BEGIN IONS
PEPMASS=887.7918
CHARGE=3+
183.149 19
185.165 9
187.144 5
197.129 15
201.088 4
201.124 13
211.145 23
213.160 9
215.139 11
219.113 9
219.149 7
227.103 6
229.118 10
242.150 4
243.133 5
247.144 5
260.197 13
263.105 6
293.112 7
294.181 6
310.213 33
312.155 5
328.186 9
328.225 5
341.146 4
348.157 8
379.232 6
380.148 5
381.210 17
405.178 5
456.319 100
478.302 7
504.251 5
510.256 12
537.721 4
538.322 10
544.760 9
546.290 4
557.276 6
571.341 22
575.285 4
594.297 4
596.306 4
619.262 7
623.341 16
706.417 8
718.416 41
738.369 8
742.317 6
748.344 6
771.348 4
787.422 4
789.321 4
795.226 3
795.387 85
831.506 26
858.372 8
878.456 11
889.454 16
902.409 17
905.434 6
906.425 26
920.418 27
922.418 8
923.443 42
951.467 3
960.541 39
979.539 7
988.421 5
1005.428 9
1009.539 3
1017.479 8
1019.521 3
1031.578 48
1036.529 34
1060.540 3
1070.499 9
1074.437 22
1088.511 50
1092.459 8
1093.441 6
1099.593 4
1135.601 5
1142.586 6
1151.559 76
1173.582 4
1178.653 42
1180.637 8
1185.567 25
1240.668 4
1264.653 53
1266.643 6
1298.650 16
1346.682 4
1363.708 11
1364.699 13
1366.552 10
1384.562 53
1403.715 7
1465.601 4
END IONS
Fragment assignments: 294.181 [y2 +FK] | 381.210 [y3 +S] | 510.256 [y4 +E] | 623.341 [y5 +L] | 738.369 [y6 +D] | 795.387 [y7 +G] | 923.443 [y8 +Q] | 1036.529 [y9 +L] | 1151.559 [y10 +D] | 1264.653 [y11 +L] | 1363.708 [y12 +V] | 787.422 [y14^2 +PL] | 215.139 [b2 +LT] | 328.225 [b3 +L] | 748.344 [b6 +MC(cam)E] | 920.418 [b8 +TA] | 1017.479 [b9 +P] | 1088.511 [b10 +A] | 1185.567 [b11 +P] | 1298.650 [b12 +L] | 905.434 [y8-18] | 906.425 [y8-17] | 1346.682 [y12-17] | 197.129 [b2-18] | 310.213 [b3-18] | 902.409 [b8-18] | 1070.499 [b10-18] | 187.144 [a2] | 183.149 [int PL-28] | 185.165 [int LV-28] | 201.124 [int LD-28] | 211.145 [int PL] | 213.160 [int LV] | 229.118 [int LD] | 242.150 [int LQ] | 243.133 [int LE] | 328.186 [int VLD] | 379.232 [int PAPL] | 478.302 [int PAPLV] | 538.322 [int PLVLD]
Best match: LTLMC(cam)ETAPAPLVLDLQGDLESFK
Assignment confidence: confident
PTMs: carbamidomethylation on C5
Chemical formula: C118H193N27O38S2
Mass error: +3.5 ppm
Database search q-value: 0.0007
From protein: Rho GDP-dissociation inhibitor 1 (arhgdia, Q802W6)
Position in protein: 74-97
Taxon: Danio rerio
Measured neutral mass: 2660.354 Da

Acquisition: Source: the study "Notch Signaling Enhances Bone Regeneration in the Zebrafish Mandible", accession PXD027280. Biological source: Danio rerio. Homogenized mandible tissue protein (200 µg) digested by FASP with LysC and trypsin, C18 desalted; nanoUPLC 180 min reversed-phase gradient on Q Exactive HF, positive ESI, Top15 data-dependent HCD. The sample was digested using trypsin. Measurements were performed with Q Exactive HF as the instrument. Fragments with a clear isotope pattern were recalculated as singly charged ions.